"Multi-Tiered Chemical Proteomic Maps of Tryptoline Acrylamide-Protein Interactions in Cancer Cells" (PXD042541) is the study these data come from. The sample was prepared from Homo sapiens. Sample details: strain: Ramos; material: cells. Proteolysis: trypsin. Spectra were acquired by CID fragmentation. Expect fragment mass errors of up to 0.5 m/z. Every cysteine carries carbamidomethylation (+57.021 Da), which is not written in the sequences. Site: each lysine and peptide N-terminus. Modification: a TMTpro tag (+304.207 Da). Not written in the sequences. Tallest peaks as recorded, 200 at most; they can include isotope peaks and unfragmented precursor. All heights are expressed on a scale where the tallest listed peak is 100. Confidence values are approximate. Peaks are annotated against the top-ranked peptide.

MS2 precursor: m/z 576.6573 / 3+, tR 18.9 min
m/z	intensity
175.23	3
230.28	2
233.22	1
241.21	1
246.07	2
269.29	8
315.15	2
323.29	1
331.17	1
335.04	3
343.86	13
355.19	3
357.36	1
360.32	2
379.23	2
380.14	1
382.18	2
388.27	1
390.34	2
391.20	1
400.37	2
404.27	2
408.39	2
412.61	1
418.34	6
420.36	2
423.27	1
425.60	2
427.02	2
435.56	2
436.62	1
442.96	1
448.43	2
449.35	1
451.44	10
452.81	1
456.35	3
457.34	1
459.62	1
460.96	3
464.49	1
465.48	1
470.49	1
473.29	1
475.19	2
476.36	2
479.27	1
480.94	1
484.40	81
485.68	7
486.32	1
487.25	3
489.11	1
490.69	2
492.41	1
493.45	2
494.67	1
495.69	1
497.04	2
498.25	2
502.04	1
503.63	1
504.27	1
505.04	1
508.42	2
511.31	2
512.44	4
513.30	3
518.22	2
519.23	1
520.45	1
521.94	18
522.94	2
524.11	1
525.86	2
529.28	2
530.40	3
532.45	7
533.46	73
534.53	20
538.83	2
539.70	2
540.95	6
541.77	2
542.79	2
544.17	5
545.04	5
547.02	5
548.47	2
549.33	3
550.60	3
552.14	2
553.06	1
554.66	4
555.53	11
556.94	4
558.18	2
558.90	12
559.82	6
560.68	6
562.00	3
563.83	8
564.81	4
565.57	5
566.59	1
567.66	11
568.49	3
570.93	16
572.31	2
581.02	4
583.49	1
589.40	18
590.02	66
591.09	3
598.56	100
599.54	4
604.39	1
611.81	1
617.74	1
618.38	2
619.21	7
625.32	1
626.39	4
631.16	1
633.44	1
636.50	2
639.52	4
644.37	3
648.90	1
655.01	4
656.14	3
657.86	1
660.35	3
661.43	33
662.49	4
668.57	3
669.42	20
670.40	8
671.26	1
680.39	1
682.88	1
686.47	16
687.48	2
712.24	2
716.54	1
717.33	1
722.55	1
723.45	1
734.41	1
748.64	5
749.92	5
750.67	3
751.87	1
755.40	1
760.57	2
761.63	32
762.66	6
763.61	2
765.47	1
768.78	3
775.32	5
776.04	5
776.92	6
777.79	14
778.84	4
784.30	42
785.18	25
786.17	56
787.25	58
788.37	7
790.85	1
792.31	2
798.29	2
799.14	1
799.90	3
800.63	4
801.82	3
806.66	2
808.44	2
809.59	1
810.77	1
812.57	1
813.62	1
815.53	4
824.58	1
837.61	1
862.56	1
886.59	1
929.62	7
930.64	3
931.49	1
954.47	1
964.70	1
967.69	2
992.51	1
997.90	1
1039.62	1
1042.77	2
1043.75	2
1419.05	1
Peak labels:
- y1, 175.23
- y4, 532.45
- y5, 589.40
- y6, 686.47
- y6^2+, 343.86
- y11^2+, 598.56
- b1, 418.34
- b2, 533.46
- b3, 661.43
- b5, 815.53
- b6, 929.62
- b7^2+, 521.94
- b12^2+, 777.79
- y6-NH3, 669.42
- b3 iso1, 662.49
- y6-NH3 iso1, 670.40
- y6 iso1, 687.48
- b6 iso1, 930.64
Hits:
#1 LDQPGNLPGSNRR (prob. 0.99)
Molecular formula: C66[13C]7H123N23[15N]2O23 | Theoretical neutral mass: 1726.9399 Da | Error: +5.9 ppm | Share of listed intensity explained: 30% | Cleavages seen: 9 of 12 | Precursor neutral mass: 1726.950 Da | Residues whose order the peaks leave open: P4-G5, S10-R12